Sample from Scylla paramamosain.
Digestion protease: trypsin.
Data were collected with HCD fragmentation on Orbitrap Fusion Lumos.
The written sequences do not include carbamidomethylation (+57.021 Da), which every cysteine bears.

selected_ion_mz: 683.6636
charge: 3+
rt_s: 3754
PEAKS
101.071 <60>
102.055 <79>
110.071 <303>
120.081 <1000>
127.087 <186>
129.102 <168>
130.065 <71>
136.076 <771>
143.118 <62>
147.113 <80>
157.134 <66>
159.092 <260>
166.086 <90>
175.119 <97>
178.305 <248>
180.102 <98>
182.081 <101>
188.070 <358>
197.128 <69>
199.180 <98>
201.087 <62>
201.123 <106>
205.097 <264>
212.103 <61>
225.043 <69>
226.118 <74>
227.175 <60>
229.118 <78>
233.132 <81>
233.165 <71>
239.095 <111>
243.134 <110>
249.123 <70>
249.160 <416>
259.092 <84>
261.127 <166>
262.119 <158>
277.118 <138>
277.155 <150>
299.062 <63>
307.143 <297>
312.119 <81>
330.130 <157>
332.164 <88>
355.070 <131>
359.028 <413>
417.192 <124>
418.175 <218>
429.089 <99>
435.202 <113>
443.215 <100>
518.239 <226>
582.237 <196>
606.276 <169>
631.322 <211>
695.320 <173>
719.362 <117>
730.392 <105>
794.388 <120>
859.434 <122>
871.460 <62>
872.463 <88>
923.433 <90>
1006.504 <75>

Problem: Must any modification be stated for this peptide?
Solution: Yes. Reportable: oxidation on M7 and oxidation on M13.

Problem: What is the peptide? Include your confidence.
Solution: YLEEAIM[Oxidation]LFEVLM[Oxidation]QCK, secure

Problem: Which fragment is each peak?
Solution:
mz,ion
101.071,imm Q
102.055,imm E
120.081,imm F
129.102,y1-H2O
136.076,imm Y
147.113,y1
249.160,a2
277.155,b2
307.143,y2
312.119,int EEA-H2O
330.130,int EEA
332.164,int AIM[Oxidation]
417.192,y3-H2O
418.175,y3-NH3
435.202,y3
443.215,int LEEA
518.239,y4-CH4SO
582.237,y4
606.276,b5
631.322,y5-CH4SO
695.320,y5
719.362,b6
730.392,y6-CH4SO
794.388,y6
859.434,y7-CH4SO
923.433,y7
1006.504,y8-CH4SO

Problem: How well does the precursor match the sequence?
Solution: A theoretical m/z of 683.6629 puts the error at +1.0 ppm.

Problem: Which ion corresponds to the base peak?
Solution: The m/z 120.081 peak is imm F, meaning the immonium ion of phenylalanine.

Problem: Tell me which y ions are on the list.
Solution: y1, y2, y3, y4, y5, y6 and y7.

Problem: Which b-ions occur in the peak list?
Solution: b2, b5 and b6.